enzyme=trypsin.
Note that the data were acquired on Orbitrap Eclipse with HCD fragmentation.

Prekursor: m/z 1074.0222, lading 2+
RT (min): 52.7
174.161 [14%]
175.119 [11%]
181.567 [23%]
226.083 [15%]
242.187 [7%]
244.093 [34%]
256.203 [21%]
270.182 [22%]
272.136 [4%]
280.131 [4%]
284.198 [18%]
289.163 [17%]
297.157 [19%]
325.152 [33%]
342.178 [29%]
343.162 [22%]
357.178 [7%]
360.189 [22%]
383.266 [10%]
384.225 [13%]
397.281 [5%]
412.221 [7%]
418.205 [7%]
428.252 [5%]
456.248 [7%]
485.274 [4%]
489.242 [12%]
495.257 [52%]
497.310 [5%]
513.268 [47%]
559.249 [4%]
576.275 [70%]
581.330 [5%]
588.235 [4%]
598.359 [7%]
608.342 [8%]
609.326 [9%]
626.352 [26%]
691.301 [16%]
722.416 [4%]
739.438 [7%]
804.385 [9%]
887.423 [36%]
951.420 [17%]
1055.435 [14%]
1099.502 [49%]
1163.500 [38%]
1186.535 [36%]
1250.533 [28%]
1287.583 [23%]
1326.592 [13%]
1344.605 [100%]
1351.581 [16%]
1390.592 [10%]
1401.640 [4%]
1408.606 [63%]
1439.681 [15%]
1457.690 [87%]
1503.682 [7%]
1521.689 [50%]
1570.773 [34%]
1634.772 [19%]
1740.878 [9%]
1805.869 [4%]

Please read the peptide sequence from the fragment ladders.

The precursor ion (m/z 1074.0222, charge 2+) has a neutral mass of 2146.030 Da.

y ladder, read from the C-terminal end, beginning with water plus a proton (19.018):
y1 175.119: +156.101 = R
y2 289.163: +114.044 = N
y3 418.205: +129.042 = E
y4 489.242: +71.037 = A
y5 576.275: +87.033 = S
y6 691.301: +115.026 = D
y7 804.385: +113.084 = L/I
y8 951.420: +147.035 = M(+15.99)
y10 1163.500: +212.080 = possibly D + P
y11 1250.533: +87.033 = S
y12 1351.581: +101.048 = T
y13 1408.606: +57.025 = G
y14 1521.689: +113.083 = L/I
y15 1634.772: +113.083 = L/I
Delta mass, final y ion to intact peptide (MH+): 512.27 = a gap (residues unknown)

b series, N-terminal end first, starting from the mass of a proton (1.007):
b2 244.093: +243.086 = possibly D + Q, or E + N, or G + W
b3 343.162: +99.069 = V
b 513.268: +170.106 = possibly A + V, or G + L/I
b 626.352: +113.084 = L/I
b 739.438: +113.086 = L/I

These singly charged ions give only part of the sequence: <gap 243.086>V<gap 170.106>LLGTS<gap 212.080>M(ox)LDSAENR. L is written for L/I.

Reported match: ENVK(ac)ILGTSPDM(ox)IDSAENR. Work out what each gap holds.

- EN: calculated 243.086, observed 243.086
- K(ac): calculated 170.106, observed 170.106
- PD: calculated 212.080, observed 212.080
Peptide mass: 2146.021 Da (calculated).

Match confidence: 99%
Peak annotations: y1 = 175.119 | b2-18 = 226.083 | internal-VK(ac)-28 = 242.187 | b2 = 244.093 | internal-K(ac)I-28 = 256.203 | internal-VK(ac) = 270.182 | y2-17 = 272.136 | internal-K(ac)I = 284.198 | y2 = 289.163 | b3-18 = 325.152 | b3 = 343.162 | internal-VK(ac)I = 383.266 | internal-NVK(ac) = 384.225 | internal-K(ac)IL = 397.281 | y3 = 418.205 | a4 = 485.274 | y4 = 489.242 | b4-18 = 495.257 | internal-NVK(ac)I = 497.310 | b4 = 513.268 | y5-17 = 559.249 | y5 = 576.275 | internal-PDM(ox)ID = 588.235 | a5 = 598.359 | b5-18 = 608.342 | b5-17 = 609.326 | b5 = 626.352 | y6 = 691.301 | b6-17 = 722.416 | b6 = 739.438 | y7 = 804.385 | y8-64 = 887.423 | y8 = 951.420 | y10-64 = 1099.502 | y10 = 1163.500 | y11-64 = 1186.535 | y11 = 1250.533 | y12-64 = 1287.583 | y13-64 = 1344.605 | y12 = 1351.581 | y13-18 = 1390.592 | y13 = 1408.606 | y14-64 = 1457.690 | y14-18 = 1503.682 | y14 = 1521.689 | y15-64 = 1570.773 | y15 = 1634.772 | y16-64 = 1740.878